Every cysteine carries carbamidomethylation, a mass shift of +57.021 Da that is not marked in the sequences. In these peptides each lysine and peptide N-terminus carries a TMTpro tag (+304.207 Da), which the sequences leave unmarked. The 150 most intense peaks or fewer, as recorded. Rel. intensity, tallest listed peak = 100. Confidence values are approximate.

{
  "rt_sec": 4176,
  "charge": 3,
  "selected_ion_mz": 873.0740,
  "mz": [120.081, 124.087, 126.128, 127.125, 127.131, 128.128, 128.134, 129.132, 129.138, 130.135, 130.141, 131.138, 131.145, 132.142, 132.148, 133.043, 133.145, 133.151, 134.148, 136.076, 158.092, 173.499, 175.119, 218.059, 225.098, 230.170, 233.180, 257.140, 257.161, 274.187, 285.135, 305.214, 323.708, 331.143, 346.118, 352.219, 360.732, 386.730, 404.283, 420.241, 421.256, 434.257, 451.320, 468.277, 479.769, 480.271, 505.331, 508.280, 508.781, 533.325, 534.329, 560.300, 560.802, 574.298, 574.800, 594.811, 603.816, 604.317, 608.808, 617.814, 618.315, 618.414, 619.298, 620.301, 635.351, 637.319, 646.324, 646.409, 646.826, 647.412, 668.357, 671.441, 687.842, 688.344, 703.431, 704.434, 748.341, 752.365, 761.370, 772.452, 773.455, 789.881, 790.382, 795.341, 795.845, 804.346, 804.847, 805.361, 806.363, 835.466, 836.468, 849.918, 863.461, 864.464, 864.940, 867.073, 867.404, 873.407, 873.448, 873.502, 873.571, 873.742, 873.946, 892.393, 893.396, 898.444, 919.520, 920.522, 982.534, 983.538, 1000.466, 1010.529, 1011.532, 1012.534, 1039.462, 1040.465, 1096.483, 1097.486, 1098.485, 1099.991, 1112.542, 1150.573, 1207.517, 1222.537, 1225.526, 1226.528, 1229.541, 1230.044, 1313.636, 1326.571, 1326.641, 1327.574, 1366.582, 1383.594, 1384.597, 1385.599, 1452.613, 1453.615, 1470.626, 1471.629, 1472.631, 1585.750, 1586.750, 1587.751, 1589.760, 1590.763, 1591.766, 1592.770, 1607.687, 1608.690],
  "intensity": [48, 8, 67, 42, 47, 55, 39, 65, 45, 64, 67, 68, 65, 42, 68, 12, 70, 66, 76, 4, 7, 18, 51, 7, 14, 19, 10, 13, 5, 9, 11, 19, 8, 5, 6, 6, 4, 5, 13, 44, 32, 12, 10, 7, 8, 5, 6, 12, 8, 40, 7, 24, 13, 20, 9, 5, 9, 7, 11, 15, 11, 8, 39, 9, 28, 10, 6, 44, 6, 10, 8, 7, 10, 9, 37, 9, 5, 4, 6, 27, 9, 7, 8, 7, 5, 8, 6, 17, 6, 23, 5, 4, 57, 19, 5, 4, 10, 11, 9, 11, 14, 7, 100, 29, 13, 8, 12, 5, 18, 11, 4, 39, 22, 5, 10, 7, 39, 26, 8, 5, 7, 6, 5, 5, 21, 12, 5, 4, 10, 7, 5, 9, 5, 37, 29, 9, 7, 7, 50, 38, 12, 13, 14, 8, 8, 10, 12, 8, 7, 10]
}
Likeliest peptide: DLLGCFHSGTEGFSGEGCQVR
Confidence: 99%
Formula: C104[13C]7H170N30[15N]2O37S2 | Theoretical neutral mass: 2616.2022 Da | Mass error: -0.8 ppm | Matched intensity: 77% | Bonds covered: 18 of 20 | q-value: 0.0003 | Observed mass: 2616.200 Da | Order not shown by the fragments: G17-Q19
Fragment matches: 134.148 is reporter ion | 133.145 is reporter ion | 132.148 is reporter ion | 131.138 is reporter ion | 130.141 is reporter ion | 126.128 is reporter ion | 133.151 is reporter ion | 129.132 is reporter ion | 131.145 is reporter ion | 130.135 is reporter ion | 863.461 is b5 | 128.128 is reporter ion | 175.119 is y1 | 1470.626 is y14 | 120.081 is imm F | 127.131 is reporter ion | 129.138 is reporter ion | 646.409 is b3 | 420.241 is b1 | 132.142 is reporter ion | 127.125 is reporter ion | 533.325 is b2 | 1010.529 is b6 | 128.134 is reporter ion | 1096.483 is y10 | 619.298 is y5 | 1471.629 is y14 isotope | 703.431 is b4 | 1383.594 is y13 | 1384.597 is y13 isotope | 892.393 is y8 | 1097.486 is y10 isotope | 835.466 is a5 | 1011.532 is b6 isotope | 1225.526 is y11 | 574.298 is b7++ | 305.214 is intact tag | 864.464 is b5 isotope | 982.534 is a6 | 805.361 is y7 | 617.814 is b8++ | 225.098 is internal HS | 257.140 is internal FH-CO | 893.396 is y8 isotope | 133.043 is imm C(cam) | 1226.528 is y11 isotope | 1472.631 is y14 2nd isotope | 618.315 is b8++ isotope | 608.808 is b8-H2O++ | 285.135 is internal FH | 983.538 is a6 isotope | 647.412 is b3 isotope | 637.319 is b9-H2O++ | 1039.462 is y9 | 687.842 is b10-H2O++ | 867.404 is precursor-NH3+++ | 1608.690 is y15 isotope | 688.344 is b10-H2O++ isotope | 620.301 is y5 isotope | 1385.599 is y13 2nd isotope | 1327.574 is y12 isotope | 704.434 is b4 isotope | 574.800 is b7++ isotope | 274.187 is y2 | 1098.485 is y10 2nd isotope | 790.382 is b12++ isotope | 804.346 is y15++ | 618.414 is a3 | 1326.571 is y12 | 795.341 is y15-H2O++ | 158.092 is y1-NH3 | 1040.465 is y9 isotope | 1453.615 is y14-H2O isotope | 1607.687 is y15 | 789.881 is b12++ | 218.059 is internal GC | 534.329 is b2 isotope | 1452.613 is y14-H2O | 505.331 is a2 | 646.324 is b9++ | 761.370 is b11++ | 646.826 is b9++ isotope | 346.118 is internal GCQ | 806.363 is y7 isotope | 804.847 is y15++ isotope | 748.341 is y6 | 257.161 is y2-NH3 | 1012.534 is b6 2nd isotope | 1207.517 is y11-H2O | 836.468 is a5 isotope | 331.143 is internal LGC | 795.845 is y15-H2O++ isotope | 752.365 is b11-H2O++ | 867.073 is precursor-H2O+++
Probably co-isolated: EYATEVDVDFVR [z=2] - 421.256 is y3 | 635.351 is y5 | 668.357 is b3 | 898.444 is b5 | 1112.542 is b7 | 1150.573 is y10 | 1313.636 is y11 | 1326.641 is b9

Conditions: Taxonomy: Rattus norvegicus. The sample: material: whole brain. Protein cleavage by trypsin. Instrument: Orbitrap Fusion (fragmentation by HCD).